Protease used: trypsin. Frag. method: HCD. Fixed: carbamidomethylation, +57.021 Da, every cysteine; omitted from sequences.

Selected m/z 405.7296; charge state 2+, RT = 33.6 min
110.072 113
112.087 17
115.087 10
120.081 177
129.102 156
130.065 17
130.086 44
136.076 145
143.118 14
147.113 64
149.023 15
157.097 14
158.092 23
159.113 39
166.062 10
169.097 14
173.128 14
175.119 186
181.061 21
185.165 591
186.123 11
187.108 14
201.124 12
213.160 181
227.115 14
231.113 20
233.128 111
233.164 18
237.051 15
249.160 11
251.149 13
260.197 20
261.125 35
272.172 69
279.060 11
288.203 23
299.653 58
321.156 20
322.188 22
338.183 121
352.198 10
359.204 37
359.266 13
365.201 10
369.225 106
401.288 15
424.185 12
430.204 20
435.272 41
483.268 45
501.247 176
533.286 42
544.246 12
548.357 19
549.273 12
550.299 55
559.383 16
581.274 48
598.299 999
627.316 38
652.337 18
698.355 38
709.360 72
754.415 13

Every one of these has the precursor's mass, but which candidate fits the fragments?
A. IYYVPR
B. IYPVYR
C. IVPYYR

Choice C, IVPYYR.

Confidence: probable
Competing matches: LVPYYR, unlikely
Explained peaks under the best match: 112.09: immonium R-NH3 | 136.08: immonium Y | 158.09: y1-NH3 | 175.12: y1 | 185.17: a2 | 213.16: b2 | 233.13: int PY-CO | 261.13: int PY | 299.65: y4 2+ | 321.16: y2-NH3 | 338.18: y2 | 424.19: int PYY | 501.25: y3 | 581.27: y4-NH3 | 598.30: y4